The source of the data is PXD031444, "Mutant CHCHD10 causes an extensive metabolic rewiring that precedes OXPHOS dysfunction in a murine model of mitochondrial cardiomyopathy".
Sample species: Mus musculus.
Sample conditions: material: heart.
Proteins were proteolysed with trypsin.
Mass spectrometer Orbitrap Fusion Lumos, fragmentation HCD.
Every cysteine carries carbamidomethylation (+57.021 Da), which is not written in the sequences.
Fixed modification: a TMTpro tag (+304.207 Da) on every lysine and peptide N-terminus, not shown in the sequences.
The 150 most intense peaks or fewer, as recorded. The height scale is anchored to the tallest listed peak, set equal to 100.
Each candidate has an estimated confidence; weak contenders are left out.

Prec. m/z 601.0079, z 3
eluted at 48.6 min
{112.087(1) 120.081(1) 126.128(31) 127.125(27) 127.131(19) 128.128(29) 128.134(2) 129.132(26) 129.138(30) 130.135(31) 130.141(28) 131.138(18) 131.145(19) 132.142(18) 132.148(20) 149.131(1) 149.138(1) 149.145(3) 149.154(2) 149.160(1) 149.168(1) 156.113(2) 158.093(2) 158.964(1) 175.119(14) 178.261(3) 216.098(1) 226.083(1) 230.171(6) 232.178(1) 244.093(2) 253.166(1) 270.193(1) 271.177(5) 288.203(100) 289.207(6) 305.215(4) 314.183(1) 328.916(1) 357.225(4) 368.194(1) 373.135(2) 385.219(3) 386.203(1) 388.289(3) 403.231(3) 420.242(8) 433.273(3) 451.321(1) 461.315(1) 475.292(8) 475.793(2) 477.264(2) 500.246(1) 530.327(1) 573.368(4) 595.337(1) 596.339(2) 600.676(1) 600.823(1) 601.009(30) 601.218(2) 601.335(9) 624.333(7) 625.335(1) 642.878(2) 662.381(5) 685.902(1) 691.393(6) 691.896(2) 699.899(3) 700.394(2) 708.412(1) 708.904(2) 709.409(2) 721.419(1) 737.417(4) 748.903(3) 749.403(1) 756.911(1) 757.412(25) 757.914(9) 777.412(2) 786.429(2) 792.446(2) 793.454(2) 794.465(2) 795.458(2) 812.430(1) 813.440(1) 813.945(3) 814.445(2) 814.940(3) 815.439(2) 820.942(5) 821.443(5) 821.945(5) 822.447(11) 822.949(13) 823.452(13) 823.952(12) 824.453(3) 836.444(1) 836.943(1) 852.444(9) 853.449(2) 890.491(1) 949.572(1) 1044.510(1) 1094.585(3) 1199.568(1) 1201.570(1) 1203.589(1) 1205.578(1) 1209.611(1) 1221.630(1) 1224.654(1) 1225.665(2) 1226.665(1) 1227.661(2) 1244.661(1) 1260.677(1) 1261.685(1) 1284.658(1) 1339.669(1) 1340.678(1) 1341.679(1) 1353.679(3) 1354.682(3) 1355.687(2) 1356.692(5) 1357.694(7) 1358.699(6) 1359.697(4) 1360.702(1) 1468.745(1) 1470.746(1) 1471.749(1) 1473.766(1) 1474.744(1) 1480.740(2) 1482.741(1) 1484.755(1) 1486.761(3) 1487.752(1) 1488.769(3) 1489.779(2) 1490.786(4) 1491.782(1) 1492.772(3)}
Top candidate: DGFIDKNDLR
Match confidence: 99%
Modified residues: only the fixed ones
Chemical formula: C67[13C]14H131N17[15N]4O24
Share of listed intensity explained: 70%
Cleavages seen: 9 of 9
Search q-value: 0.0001
From protein: Myosin regulatory light chain 2, ventricular/cardiac muscle isoform (Myl2, P51667)
Position in protein: 41-50
Species: Mus musculus
Observed mass: 1800.002 Da
Labelled peaks: imm. R-NH3 (112.087); imm. F (120.081); tag reporter (126.128); tag reporter (127.125); tag reporter (127.131); tag reporter (128.128); tag reporter (128.134); tag reporter (129.132); tag reporter (129.138); tag reporter (130.135); tag reporter (130.141); tag reporter (131.138); tag reporter (131.145); tag reporter (132.142); tag reporter (132.148); y(1)-NH3 (158.093); y(1) (175.119); y(2)-H2O (270.193); y(2)-NH3 (271.177); y(2) (288.203); y(2) iso1 (289.207); cleaved tag (305.215); y(3)-H2O (385.219); y(3)-NH3 (386.203); y(3) (403.231); b(1) (420.242); y(5)++ (475.292); y(5)++ iso1 (475.793); b(2) (477.264); y(4)-NH3 (500.246); precursor-NH3+++ (595.337); a(3) (596.339); precursor+++ (601.009); b(3) (624.333); b(3) iso1 (625.335); b(6)++ (642.878); DKN internal (662.381); y(9)++ (691.393); y(9)++ iso1 (691.896); b(7)++ (699.899); b(4) (737.417); b(8)-NH3++ (748.903); b(8)-NH3++ iso1 (749.403); b(8)++ (757.412); b(8)++ iso1 (757.914); DKND internal (777.412); a(5) (824.453); b(5) (852.444); b(5) iso1 (853.449); y(5) (949.572)